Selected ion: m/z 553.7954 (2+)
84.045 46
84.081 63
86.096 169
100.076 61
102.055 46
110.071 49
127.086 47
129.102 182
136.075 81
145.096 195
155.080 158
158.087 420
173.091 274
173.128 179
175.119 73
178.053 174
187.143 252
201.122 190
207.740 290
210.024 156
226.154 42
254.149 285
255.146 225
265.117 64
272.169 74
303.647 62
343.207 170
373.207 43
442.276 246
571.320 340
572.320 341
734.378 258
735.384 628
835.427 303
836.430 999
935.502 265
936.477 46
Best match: ATVTYEVAPR - firm
Modified residues: none | Formula: C49H79N13O16 | Error: -0.5 ppm | Bond coverage: 7 of 9 | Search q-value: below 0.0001 | Neutral mass: 1105.576 Da | Residues the ladder does not order: A1-T2, V3-T4
Peak identities: 175.119 = y1, 272.169 = y2, 343.207 = y3, 442.276 = y4, 571.320 = y5, 734.378 = y6, 173.091 = b2, 373.207 = b4, 835.427 = b8, 255.146 = y2-NH3, 155.080 = b2-H2O, 254.149 = b3-H2O, 145.096 = a2, 84.045 = imm(E-H2O), 102.055 = imm(E), 136.075 = imm(Y)

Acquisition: Biological source: Amycolatopsis mediterranei S699. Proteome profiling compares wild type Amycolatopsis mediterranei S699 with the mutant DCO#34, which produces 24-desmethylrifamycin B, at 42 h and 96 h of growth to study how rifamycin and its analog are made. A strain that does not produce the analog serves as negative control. Sample conditions: material: cells. Digestion was done with trypsin. Mass spectrometer used: Q Exactive.